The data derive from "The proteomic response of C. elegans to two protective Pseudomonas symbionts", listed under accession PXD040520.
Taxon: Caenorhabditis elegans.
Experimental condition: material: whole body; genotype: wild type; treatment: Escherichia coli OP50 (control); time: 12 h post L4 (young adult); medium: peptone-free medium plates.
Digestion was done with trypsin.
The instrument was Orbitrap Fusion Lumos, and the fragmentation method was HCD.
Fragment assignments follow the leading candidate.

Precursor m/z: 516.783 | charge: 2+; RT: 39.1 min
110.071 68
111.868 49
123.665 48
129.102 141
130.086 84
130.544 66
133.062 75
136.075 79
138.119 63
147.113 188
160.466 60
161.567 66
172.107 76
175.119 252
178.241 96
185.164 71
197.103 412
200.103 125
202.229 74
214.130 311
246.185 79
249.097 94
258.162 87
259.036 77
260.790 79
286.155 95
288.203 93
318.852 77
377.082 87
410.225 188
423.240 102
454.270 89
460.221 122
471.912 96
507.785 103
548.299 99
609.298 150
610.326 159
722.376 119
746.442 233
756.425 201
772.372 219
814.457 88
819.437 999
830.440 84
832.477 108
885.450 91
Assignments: y1 +R at 175.12; y3 +FT at 423.24; y5 +GE at 609.30; y6 +I at 722.38; y7 +P at 819.44; y7++ at 410.23; b2 +GR at 214.13; b6 at 610.33; b2-NH3 at 197.10; p-H2O++ at 507.79
Likeliest peptide: GRPIGEFTR
Match probability: 99%
Competing matches: -
Mods: none
Elemental formula: C45H73N15O13
Calculated monoisotopic mass: 1031.5512 Da
Intensity explained: 44%
Bonds covered: 5 of 8
From protein: Proteasome subunit alpha type-5 (pas-5, Q95008)
Residues: 227-235
Protein's organism: Caenorhabditis elegans
Measured neutral mass: 1031.551 Da
Order taken from the database: G1-R2, G5-E6, F7-T8